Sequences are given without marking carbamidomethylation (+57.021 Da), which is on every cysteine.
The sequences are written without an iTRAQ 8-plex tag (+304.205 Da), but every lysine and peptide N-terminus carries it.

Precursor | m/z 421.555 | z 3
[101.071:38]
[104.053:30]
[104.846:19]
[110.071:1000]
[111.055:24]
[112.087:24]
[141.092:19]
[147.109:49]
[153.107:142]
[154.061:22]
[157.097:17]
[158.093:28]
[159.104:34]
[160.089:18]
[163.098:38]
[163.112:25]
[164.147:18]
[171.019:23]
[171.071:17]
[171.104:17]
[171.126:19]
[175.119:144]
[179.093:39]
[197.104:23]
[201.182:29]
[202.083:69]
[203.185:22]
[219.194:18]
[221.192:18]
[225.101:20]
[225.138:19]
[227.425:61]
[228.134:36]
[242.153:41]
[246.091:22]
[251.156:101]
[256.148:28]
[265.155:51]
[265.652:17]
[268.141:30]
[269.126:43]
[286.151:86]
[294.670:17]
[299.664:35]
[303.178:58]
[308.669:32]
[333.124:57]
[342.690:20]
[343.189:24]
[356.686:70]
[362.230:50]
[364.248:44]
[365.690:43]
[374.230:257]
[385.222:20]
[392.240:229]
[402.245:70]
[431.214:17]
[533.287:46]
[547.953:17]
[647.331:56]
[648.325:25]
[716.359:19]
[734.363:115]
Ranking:
1. SHSNMVQR	0.99
Modified residues: only the fixed ones; Calculated mass: 1261.6504 Da; Observed mass: 1261.643 Da; Order taken from the database: none
Ions assigned:
175.119,y1
303.178,y2
402.245,y3
533.287,y4
647.331,y5
734.363,y6
392.240,b1
265.155,b2²⁺
308.669,b3²⁺
365.690,b4²⁺
431.214,b5²⁺
158.093,y1-NH3
286.151,y2-NH3
385.222,y3-NH3
716.359,y6-H2O
256.148,b2-H2O²⁺
299.664,b3-H2O²⁺
356.686,b4-H2O²⁺
364.248,a1
202.083,int SN
228.134,int VQ
246.091,int NM
333.124,int SNM
101.071,imm. Q
104.053,imm. M
110.071,imm. H
112.087,imm. R-NH3

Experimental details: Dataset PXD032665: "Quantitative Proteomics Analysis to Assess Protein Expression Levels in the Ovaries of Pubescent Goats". The sample under study is from Capra hircus. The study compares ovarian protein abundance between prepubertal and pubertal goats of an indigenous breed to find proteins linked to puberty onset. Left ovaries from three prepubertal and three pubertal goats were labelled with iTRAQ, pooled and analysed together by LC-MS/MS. Protease: trypsin. The experiment used Q Exactive HF as its mass spectrometer.